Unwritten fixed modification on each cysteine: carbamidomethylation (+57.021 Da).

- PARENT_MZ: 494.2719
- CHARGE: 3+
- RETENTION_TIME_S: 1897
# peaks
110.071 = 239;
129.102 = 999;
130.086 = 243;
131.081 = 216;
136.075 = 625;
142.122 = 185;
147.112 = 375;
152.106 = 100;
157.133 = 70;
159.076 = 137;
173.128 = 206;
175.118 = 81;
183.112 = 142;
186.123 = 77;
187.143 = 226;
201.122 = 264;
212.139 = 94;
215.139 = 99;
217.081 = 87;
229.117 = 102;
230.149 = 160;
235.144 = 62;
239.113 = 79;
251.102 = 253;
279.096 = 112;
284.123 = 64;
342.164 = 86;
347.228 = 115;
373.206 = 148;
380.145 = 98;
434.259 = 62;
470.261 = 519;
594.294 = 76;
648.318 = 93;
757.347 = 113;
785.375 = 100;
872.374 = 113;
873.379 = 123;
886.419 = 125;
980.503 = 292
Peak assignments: y1-H2O at 129.102, y1-NH3 at 130.086, a2 at 131.081, y1 at 147.112, b2 at 159.076, internal PAD at 284.123, b4 at 373.206, y4 at 470.261, y9 at 980.503
Putative IDs:
1. ASLTKPADLNPPEK - good, 90%
Molecular formula: C65H109N17O22
Mass error: +0.4 ppm
Species: Phaeocystis antarctica
Precursor neutral mass: 1479.794 Da
Residues whose order the peaks leave open: A1-S2, L3-T4, P6-N10, P11-E13

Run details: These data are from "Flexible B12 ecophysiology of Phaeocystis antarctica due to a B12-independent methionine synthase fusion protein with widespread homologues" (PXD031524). The sample originates from Phaeocystis antarctica. Digestion enzyme: trypsin. The instrument used was Q Exactive.